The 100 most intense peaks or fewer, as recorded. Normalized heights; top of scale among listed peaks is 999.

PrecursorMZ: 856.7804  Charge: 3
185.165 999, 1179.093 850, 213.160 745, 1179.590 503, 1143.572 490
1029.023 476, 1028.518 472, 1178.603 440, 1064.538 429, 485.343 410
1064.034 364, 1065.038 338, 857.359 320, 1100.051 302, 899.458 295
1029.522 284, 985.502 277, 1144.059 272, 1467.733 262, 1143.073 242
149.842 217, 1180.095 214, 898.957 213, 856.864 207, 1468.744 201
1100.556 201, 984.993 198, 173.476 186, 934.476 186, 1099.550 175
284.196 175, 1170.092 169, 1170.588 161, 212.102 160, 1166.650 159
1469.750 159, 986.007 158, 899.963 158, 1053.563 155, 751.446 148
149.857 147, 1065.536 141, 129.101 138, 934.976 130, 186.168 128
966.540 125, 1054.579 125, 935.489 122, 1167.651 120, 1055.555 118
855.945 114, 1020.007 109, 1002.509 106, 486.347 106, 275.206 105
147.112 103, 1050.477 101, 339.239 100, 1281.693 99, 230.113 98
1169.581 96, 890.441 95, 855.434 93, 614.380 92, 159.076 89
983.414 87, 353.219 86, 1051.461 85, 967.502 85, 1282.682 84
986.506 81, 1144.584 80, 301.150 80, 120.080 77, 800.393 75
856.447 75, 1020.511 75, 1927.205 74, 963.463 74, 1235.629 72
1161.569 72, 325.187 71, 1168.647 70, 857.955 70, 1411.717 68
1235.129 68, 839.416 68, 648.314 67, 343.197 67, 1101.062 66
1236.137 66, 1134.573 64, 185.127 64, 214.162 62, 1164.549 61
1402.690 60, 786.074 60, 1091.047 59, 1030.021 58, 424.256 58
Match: VLASAASTASK(+114.04)GEDLSSQHEPLKK
Est. probability: 99%
Chemical formula: C108H182N32O40; Monoisotopic mass: 2567.3191 Da; Precursor mass error: +0.1 ppm; Bond coverage: 19 of 23; From protein: Solute carrier organic anion transporter family member 2B1 (Slco2b1, Q8BXB6); Location: 306-329; Taxon: Mus musculus; Precursor neutral mass: 2567.319 Da
Interpreted peaks:
- y1, 147.112
- y2, 275.206
- y4, 485.343
- y5, 614.380
- y6, 751.446
- y8, 966.540
- y9, 1053.563
- y10, 1166.650
- y11, 1281.693
- y13, 1467.733
- y15^2+, 898.957
- y16^2+, 934.476
- y17^2+, 984.993
- y18^2+, 1028.518
- y19^2+, 1064.034
- y20^2+, 1099.550
- y21^2+, 1143.073
- y22^2+, 1178.603
- y23^2+, 1235.129
- b2, 213.160
- b3, 284.196
- b14, 1402.690
- y1-18, 129.101
- y15-17^2+, 890.441
- y18-17^2+, 1020.007
- y20-17^2+, 1091.047
- y22-18^2+, 1169.581
- y22-17^2+, 1170.092
- b4-18, 353.219
- b5-18, 424.256
- a2, 185.165
- internal-AS, 159.076
- internal-LA, 185.127
- internal-ASA-18, 212.102
- internal-ASA, 230.113
- internal-ASAA, 301.150
- internal-PLK, 339.239
- internal-LASA, 343.197
- a2 iso1, 186.168
- b2 iso1, 214.162
- y4 iso1, 486.347
- y15^2+ iso1, 899.458
- y15^2+ iso2, 899.963
- y16^2+ iso1, 934.976
- y17^2+ iso1, 985.502
- y17^2+ iso2, 986.007
- y17^2+ iso3, 986.506
- y18-17^2+ iso1, 1020.511
- y18^2+ iso1, 1029.023
- y18^2+ iso2, 1029.522
- y18^2+ iso3, 1030.021
- y19^2+ iso1, 1064.538
- y19^2+ iso2, 1065.038
- y19^2+ iso3, 1065.536
- y20^2+ iso1, 1100.051
- y20^2+ iso2, 1100.556
- y20^2+ iso3, 1101.062
- y21^2+ iso1, 1143.572
- y10 iso1, 1167.651
- y10 iso2, 1168.647
- y22-17^2+ iso1, 1170.588
- y23^2+ iso1, 1235.629
- y23^2+ iso2, 1236.137
- y13 iso1, 1468.744
- y13 iso2, 1469.750

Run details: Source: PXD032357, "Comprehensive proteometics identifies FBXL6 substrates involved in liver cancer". In terms of species, the sample is from Mus musculus. The sample: material: liver tissue; health: tumour-adjacent tissue. Proteolysis was carried out with trypsin. Acquired on Orbitrap Fusion with HCD.